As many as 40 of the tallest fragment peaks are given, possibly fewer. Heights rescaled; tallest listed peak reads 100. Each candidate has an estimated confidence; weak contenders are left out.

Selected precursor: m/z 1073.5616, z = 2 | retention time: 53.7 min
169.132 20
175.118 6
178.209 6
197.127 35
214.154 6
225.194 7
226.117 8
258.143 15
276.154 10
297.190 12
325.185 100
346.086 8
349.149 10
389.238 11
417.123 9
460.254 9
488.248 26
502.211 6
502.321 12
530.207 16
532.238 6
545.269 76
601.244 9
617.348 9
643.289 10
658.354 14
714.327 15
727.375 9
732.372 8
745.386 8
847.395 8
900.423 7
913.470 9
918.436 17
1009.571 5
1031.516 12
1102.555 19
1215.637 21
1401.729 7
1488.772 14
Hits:
1. (+26.02)-VAQYGISSVIALADDDLIEK | 0.90
Backbone bonds with an ion: 16 of 19
Taxon: Flavobacterium johnsoniae
Peak labels: 169.132: a2; 197.127: b2; 258.143: y2-18; 276.154: y2; 297.190: a3; 325.185: b3; 346.086: internal DDD; 349.149: internal QYG; 389.238: y3; 417.123: internal ADDD; 460.254: a4; 488.248: b4; 502.321: y4; 545.269: b5; 617.348: y5; 658.354: b6; 727.375: b7-18; 732.372: y6; 745.386: b7; 847.395: y7; 900.423: y8-18; 913.470: b9-18; 918.436: y8; 1031.516: y9; 1102.555: y10; 1215.637: y11; 1401.729: y13; 1488.772: y14

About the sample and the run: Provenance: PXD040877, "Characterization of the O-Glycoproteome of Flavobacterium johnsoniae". Sample organism: Flavobacterium johnsoniae UW101. The sample: strain: UW101; material: soluble fraction; extract: SDS-PAGE gel bands, trypsin digest. The proteins had been digested by trypsin. Spectra were acquired on Orbitrap Fusion Lumos.